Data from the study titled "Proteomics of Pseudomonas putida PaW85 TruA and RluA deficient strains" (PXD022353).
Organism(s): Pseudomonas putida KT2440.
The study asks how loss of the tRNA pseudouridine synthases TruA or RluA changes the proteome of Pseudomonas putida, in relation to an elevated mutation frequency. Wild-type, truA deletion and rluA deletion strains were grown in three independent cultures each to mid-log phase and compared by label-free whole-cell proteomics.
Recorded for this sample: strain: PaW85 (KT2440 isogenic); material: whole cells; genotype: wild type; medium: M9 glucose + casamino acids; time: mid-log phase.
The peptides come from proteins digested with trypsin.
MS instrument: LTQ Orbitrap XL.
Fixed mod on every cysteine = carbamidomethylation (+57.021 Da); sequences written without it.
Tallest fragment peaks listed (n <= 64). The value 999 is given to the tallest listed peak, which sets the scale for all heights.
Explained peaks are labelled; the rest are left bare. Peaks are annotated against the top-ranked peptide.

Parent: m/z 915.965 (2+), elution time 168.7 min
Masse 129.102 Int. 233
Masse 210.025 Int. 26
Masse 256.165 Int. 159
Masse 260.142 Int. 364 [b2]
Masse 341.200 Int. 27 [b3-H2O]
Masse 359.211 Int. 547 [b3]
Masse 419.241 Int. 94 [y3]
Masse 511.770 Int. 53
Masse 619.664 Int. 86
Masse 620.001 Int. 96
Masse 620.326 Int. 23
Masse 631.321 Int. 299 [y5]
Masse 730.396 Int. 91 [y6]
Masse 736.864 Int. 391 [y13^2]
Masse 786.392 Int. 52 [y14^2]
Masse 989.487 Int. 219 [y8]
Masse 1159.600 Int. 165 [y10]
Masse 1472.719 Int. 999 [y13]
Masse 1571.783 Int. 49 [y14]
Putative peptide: MKVPSEGICVVPDMLR (0.90)
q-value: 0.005 | Protein match: Glutamate--tRNA ligase (gltX, Q88LF6) | Position in protein: 156-171 | Taxon: Pseudomonas putida | Measured neutral mass: 1829.915 Da